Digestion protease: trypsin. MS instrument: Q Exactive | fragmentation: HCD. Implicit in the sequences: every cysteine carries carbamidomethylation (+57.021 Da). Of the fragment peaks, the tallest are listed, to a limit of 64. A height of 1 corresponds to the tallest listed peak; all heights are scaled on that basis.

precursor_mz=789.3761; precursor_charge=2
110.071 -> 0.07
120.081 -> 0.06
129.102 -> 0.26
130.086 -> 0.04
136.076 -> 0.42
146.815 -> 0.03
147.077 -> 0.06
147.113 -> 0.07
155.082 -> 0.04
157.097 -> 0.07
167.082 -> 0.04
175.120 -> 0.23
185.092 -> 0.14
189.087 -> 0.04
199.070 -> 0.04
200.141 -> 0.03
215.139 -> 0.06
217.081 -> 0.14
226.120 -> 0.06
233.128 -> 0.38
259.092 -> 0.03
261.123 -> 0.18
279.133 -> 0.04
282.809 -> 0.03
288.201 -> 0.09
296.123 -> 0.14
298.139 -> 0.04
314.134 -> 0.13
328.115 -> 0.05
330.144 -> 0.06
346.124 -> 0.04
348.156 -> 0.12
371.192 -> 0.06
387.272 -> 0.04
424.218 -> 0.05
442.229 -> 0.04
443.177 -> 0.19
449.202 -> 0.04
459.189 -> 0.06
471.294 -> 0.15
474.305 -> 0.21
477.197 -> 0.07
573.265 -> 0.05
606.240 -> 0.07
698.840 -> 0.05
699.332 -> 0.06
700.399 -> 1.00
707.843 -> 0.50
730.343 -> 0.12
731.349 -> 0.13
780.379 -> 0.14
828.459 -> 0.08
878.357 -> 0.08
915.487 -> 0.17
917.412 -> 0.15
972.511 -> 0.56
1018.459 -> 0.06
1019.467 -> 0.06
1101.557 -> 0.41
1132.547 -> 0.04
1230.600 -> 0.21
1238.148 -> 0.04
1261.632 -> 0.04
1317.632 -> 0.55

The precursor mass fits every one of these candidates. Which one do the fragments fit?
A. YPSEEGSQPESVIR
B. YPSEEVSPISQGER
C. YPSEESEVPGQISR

Option A: YPSEEGSQPESVIR.

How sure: 99%
Peak annotations: y(6)+ at 700.399; y(9)+ at 972.511; y(12)+ at 1317.632; y(13)++ at 707.843; immonium Y at 136.076; y(10)+ at 1101.557; a(2)+ at 233.128; y(1)+ at 175.120; y(4)+ at 474.305; y(11)+ at 1230.600; int(PSEE) at 443.177; b(2)+ at 261.123; y(8)+ at 915.487; int(PSE-H2O) at 296.123; parent-H2O++ at 780.379; int(PS) at 185.092; int(SE) at 217.081; int(PSE) at 314.134; b(3)+ at 348.156; y(2)+ at 288.201; y(7)+ at 828.459; b(8)+ at 878.357; int(PS-CO) at 157.097; b(5)+ at 606.240; b(4)+ at 477.197; b(4)-H2O+ at 459.189; y(13)-NH3++ at 699.332; int(QP) at 226.120; b(3)-H2O+ at 330.144; int(SEE-H2O) at 328.115; y(13)-H2O++ at 698.840; int(SE-CO) at 189.087; int(SEE) at 346.124; y(3)+ at 387.272; a(4)+ at 449.202; int(PS-H2O) at 167.082; int(SE-H2O) at 199.070; int(EE) at 259.092